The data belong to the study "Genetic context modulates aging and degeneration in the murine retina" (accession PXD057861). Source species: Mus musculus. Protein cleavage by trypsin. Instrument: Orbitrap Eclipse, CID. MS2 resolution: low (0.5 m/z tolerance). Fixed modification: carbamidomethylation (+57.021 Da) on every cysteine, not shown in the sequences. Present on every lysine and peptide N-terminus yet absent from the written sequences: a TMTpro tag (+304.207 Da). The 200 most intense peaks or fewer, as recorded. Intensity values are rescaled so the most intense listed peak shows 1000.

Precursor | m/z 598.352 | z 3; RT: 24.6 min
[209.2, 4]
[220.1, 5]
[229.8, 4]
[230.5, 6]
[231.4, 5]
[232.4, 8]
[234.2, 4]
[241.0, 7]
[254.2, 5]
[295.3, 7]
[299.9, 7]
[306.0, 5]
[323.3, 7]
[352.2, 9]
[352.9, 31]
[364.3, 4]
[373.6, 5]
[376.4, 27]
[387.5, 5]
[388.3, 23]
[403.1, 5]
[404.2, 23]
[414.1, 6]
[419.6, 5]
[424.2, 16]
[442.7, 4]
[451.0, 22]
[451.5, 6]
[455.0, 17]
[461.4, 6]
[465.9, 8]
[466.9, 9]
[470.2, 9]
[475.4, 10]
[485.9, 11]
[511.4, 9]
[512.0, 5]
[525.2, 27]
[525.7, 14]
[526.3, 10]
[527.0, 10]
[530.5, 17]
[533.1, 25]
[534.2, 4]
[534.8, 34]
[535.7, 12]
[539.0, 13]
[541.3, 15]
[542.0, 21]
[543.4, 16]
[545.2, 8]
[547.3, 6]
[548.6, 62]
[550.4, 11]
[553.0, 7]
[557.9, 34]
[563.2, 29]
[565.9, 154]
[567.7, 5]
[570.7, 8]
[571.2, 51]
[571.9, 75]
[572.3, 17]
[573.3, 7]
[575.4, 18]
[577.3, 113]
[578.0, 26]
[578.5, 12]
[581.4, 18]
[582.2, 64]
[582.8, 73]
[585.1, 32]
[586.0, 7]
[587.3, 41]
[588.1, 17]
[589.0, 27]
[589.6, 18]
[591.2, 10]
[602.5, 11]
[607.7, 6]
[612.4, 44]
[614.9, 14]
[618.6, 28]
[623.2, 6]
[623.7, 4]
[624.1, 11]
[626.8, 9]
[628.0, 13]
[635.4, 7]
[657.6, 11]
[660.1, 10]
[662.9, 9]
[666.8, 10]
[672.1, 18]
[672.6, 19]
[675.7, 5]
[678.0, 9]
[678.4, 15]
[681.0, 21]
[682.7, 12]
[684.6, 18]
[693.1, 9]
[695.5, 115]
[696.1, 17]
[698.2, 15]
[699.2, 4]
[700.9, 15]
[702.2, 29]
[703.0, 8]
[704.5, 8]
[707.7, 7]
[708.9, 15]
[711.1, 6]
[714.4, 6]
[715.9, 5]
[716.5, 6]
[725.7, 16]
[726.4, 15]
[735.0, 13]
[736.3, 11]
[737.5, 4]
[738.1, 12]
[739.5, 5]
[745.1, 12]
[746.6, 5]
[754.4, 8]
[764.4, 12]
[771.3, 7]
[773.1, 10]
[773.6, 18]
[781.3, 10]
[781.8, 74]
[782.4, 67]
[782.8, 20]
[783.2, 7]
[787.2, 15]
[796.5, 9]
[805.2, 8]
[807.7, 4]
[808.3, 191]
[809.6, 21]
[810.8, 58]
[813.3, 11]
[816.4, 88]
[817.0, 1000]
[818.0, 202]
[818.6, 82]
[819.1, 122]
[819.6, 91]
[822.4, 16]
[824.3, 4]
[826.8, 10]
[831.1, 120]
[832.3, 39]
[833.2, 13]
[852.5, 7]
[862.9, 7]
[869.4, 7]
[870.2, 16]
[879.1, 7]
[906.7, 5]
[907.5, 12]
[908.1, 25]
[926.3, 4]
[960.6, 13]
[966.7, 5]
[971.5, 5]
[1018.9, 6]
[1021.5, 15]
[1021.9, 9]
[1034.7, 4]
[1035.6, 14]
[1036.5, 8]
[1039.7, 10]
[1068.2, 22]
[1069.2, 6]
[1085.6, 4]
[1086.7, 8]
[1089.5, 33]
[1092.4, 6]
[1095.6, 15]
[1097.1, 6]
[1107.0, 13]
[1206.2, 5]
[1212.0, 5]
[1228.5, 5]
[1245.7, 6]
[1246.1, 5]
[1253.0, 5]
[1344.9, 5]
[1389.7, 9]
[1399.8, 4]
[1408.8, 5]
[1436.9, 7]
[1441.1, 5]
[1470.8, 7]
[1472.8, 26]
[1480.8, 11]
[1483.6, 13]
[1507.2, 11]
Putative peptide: VHANPHERPK
Match probability: 0.90
Mods: only the fixed ones
Matched intensity: 9%
Bond coverage: 4 of 9
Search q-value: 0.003
Stretches of unproven order: H2-A3, N4-E7, P9-K10
Explained peaks: 352.9 y3^2+; 376.4 a1; 404.2 b1; 548.6 y2; 612.4 b3; 695.5 y9^2+; 816.4 y4-NH3; 1089.5 b7